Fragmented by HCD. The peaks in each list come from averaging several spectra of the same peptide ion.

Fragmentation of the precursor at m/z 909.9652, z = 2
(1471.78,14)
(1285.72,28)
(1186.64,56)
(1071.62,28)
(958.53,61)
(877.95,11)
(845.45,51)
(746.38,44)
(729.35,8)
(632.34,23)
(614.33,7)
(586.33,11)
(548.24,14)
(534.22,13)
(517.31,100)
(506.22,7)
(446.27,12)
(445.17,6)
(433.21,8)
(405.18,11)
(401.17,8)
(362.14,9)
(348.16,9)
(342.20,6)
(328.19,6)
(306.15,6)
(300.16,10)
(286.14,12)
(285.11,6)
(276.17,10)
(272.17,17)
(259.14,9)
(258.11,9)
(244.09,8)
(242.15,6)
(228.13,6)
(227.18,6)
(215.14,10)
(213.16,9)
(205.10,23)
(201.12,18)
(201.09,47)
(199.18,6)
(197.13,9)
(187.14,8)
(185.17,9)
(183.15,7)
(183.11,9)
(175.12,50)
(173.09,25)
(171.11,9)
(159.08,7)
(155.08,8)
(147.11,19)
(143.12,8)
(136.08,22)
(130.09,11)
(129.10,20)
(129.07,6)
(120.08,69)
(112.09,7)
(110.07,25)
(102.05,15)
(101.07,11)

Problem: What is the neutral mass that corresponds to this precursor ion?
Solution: 1817.916 Da, i.e. (m/z − 1.00728) × 2.

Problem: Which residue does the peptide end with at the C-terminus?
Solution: Arginine (R).

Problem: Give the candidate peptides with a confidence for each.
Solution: AEFGEVDILVNN[Deamidated]AGITR
Confidence: very high

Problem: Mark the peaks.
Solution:
- 175.12: y1
- 276.17: y2
- 446.27: y4
- 517.31: y5
- 632.34: y6
- 746.38: y7
- 845.45: y8
- 958.53: y9
- 1071.62: y10
- 1186.64: y11
- 1285.72: y12
- 1471.78: y14
- 201.09: b2
- 348.16: b3
- 405.18: b4
- 534.22: b5
- 259.14: y2-NH3
- 614.33: y6-H2O
- 729.35: y7-NH3
- 173.09: a2
- 506.22: a5
- 101.07: internal AG-CO
- 129.07: internal AG
- 143.12: internal GI-CO
- 171.11: internal GI
- 185.17: internal LV-CO
- 187.14: internal IT-CO
- 197.13: internal IT-H2O
- 199.18: internal IL-CO
- 205.10: internal FG
- 213.16: internal LV
- 215.14: internal IT
- 227.18: internal IL
- 242.15: internal AGI
- 244.09: internal N[Deamidated]AG
- 286.14: internal GEV
- 328.19: internal VDI
- 342.20: internal DIL
- 401.17: internal GEVD
- 433.21: internal FGEV
- 102.05: E immonium
- 112.09: R-NH3 immonium
- 120.08: F immonium